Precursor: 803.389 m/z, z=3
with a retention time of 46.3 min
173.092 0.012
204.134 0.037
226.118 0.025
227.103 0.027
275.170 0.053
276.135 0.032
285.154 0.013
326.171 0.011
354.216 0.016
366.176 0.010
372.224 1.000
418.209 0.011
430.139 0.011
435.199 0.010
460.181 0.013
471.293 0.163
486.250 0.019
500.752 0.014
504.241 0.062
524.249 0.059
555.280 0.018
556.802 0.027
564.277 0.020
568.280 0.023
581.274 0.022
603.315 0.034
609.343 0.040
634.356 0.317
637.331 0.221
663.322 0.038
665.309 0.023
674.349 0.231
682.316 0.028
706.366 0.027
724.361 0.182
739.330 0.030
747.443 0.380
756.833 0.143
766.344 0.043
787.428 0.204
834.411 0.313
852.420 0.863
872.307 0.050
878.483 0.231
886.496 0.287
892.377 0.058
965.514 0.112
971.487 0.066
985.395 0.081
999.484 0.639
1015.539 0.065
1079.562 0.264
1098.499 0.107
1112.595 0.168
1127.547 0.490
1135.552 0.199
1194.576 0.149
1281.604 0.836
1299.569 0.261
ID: TAVDHLSQFQSDGGSMLYVPAGK (99%)
Modified residues: none
Chemical formula: C105H162N28O35S
Matched intensity: 75%
Bond coverage: 17 of 22
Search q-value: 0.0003
Precursor neutral mass: 2407.145 Da
Matched peaks:
- 372.224: y4
- 852.420: b8
- 1281.604: y13
- 999.484: b9
- 1127.547: b10
- 747.443: y7
- 634.356: y6
- 834.411: b8-H2O
- 1079.562: y11
- 878.483: y8
- 637.331: b6
- 724.361: b7
- 471.293: y5
- 1194.576: y12
- 756.833: b15-H2O²⁺
- 965.514: y9
- 971.487: a9
- 524.249: b5
- 275.170: y3
- 204.134: y2
- 276.135: internal QF
- 226.118: internal PAG
- 665.309: b12²⁺
- 564.277: b10²⁺
- 555.280: b10-H2O²⁺
- 354.216: y4-H2O
- 173.092: b2
- 366.176: internal DHL

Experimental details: Proteolysis: trypsin. Mass spectrometer used: Q Exactive.